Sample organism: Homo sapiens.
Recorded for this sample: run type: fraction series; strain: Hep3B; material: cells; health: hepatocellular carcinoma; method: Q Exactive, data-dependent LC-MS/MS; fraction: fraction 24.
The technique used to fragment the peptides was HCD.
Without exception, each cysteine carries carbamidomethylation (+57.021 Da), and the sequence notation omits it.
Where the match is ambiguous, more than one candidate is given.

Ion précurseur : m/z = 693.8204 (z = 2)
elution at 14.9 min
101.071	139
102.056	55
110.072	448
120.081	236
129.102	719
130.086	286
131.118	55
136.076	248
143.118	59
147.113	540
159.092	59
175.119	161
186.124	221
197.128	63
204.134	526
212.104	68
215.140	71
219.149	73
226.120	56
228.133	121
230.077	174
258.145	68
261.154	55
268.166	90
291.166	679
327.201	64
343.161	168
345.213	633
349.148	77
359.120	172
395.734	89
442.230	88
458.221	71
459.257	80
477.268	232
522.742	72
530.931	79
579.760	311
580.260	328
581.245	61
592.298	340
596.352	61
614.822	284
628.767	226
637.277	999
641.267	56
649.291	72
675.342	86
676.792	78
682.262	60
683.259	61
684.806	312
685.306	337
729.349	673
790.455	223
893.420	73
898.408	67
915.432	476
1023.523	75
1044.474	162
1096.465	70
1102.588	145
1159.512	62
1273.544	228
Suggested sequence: INN(deam)EWHDSVSGK
Reliability: almost certain
Modified residues: deamidation on N3 | Formula: C59H87N17O22 | Calculated mass: 1385.6212 Da | Share of listed intensity explained: 69% | Protein: Aldehyde dehydrogenase 1A1 (ALDH1A1, P00352) | Organism: Homo sapiens | Stretches of unproven order: S8-V9
Fragment matches:
101.071	139 unknown
102.056	55 imm. E
110.072	448 imm. H
120.081	236 unknown
129.102	719 y1-H2O
130.086	286 y1-NH3
131.118	55 unknown
136.076	248 unknown
143.118	59 unknown
147.113	540 y1
159.092	59 imm. W
175.119	161 unknown
186.124	221 y2-H2O
197.128	63 unknown
204.134	526 y2
212.104	68 unknown
215.140	71 unknown
219.149	73 unknown
226.120	56 unknown
228.133	121 b2
230.077	174 internal NN(deam)
258.145	68 unknown
261.154	55 unknown
268.166	90 unknown
291.166	679 y3
327.201	64 unknown
343.161	168 b3
345.213	633 unknown
349.148	77 unknown
359.120	172 internal NN(deam)E
395.734	89 unknown
442.230	88 unknown
458.221	71 y8++
459.257	80 y5-H2O
477.268	232 y5
522.742	72 y9++
530.931	79 unknown
579.760	311 unknown
580.260	328 y10++
581.245	61 unknown
592.298	340 y6
596.352	61 unknown
614.822	284 unknown
628.767	226 y11-NH3++
637.277	999 y11++
641.267	56 b5-NH3
649.291	72 unknown
675.342	86 unknown
676.792	78 unknown
682.262	60 unknown
683.259	61 unknown
684.806	312 parent-H2O++
685.306	337 parent-NH3++
729.349	673 y7
790.455	223 unknown
893.420	73 unknown
898.408	67 y8-NH3
915.432	476 y8
1023.523	75 unknown
1044.474	162 y9
1096.465	70 b9
1102.588	145 unknown
1159.512	62 y10
1273.544	228 y11